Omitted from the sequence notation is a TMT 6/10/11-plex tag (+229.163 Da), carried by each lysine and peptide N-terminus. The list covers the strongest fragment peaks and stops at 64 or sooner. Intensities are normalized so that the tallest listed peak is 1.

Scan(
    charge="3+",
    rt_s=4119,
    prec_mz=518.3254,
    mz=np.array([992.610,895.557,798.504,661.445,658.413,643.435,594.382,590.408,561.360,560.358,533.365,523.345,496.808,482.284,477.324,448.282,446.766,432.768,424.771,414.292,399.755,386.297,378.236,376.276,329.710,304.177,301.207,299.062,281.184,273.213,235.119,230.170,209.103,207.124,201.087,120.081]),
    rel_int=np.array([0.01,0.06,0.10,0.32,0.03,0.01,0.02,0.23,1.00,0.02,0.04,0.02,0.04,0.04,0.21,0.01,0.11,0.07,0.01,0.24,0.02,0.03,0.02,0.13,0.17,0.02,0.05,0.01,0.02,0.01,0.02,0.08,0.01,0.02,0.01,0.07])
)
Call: AIFPPHALTK, confident
Modified residues: only the fixed ones
Molecular formula: C69[13C]8H123N15[15N]2O16
Calculated monoisotopic mass: 1551.9543 Da
Precursor error: +0.1 ppm
Bonds covered: 9 of 9
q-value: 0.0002
From protein: Ankyrin (Ank, Q24241)
Residues: 1103-1112
Protein's organism: Drosophila melanogaster
Order not fixed by the main ion series: none
Peak labels:
ion	m/z
y1	376.276
y2	477.324
y3	590.408
y4	661.445
y5	798.504
y5^2	399.755
y6	895.557
y6^2	448.282
y7	992.610
y7^2	496.808
b1	301.207
b2	414.292
b3	561.360
b4	658.413
b6^2	446.766
b7^2	482.284
y4-18	643.435
a1	273.213
a2	386.297
a3	533.365
int(PH-28)	207.124
int(HA)	209.103
int(PH)	235.119
imm F	120.081
intact tag	230.170

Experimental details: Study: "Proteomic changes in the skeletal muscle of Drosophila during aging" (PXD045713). The biological material was derived from Drosophila melanogaster. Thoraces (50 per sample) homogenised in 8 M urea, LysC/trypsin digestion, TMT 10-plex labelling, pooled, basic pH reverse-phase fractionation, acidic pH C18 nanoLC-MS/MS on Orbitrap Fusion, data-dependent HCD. The sample: run type: fraction series; strain: w1118; material: thorax (skeletal muscle), male; mixed conditions: age 1 week and 8 weeks; fraction: 14. The protease here was trypsin. Run on Orbitrap Fusion, fragmented with HCD.